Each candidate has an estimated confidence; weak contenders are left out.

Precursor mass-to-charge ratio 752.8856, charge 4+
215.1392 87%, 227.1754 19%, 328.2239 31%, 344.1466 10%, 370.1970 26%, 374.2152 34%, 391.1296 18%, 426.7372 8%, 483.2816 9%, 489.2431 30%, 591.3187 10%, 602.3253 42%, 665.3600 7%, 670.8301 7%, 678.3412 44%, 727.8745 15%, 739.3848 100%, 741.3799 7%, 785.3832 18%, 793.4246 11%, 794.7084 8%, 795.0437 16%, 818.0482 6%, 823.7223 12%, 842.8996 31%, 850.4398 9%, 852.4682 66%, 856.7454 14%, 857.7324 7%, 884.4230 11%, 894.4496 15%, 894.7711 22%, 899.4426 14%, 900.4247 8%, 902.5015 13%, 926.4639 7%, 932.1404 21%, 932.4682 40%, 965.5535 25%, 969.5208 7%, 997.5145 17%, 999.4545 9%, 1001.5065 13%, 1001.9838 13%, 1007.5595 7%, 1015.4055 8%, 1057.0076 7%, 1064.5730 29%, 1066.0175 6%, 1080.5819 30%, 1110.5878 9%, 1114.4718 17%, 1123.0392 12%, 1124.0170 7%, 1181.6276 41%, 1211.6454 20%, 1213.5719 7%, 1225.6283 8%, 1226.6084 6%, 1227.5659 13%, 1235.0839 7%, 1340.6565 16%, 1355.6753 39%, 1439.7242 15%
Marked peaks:
215.1392: b2+
227.1754: int. LL
328.2239: b3+
344.1466: int. LDD
370.1970: y6++
374.2152: y3+
391.1296: int. C(pam)TD
426.7372: y7++
483.2816: y8++
489.2431: y4+
591.3187: y10++
602.3253: y5+
678.3412: y11++
727.8745: y12++
739.3848: y6+
785.3832: y13++
794.7084: y20+++
795.0437: y20+++ isotope
823.7223: y21+++
842.8996: y14++
852.4682: y7+
856.7454: y22+++
894.4496: y23+++
899.4426: y15++
932.1404: y24+++
932.4682: y24+++ isotope
965.5535: y8+
1007.5595: b9+
1057.0076: y18-NH3++
1064.5730: b10+
1080.5819: y9+
1123.0392: y19++
1181.6276: y10+
1211.6454: b11+
1235.0839: y21++
1355.6753: y11+
Best match: TLLIVSHDQGFLDDVC(pam)TDIIHLDAQR
Chance of being right: 90%
PTMs: propionamide on C16; Molecular formula: C131H210N36O43S; Calculated mass: 3007.5073 Da; Precursor error: +2.0 ppm; Share of listed intensity explained: 77%; Cleavages seen: 21 of 25; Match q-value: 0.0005; Precursor neutral mass: 3007.513 Da; Residues the ladder does not order: T1-L2, D8-Q9, A24-R26

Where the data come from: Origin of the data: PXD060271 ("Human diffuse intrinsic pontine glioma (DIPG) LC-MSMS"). Species of origin: Homo sapiens. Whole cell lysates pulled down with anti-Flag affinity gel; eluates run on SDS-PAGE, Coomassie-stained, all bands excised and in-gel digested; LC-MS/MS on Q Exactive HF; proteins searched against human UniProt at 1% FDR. The enzyme used for digestion was trypsin. Peptides were fragmented with HCD and the spectra were recorded on Q Exactive HF.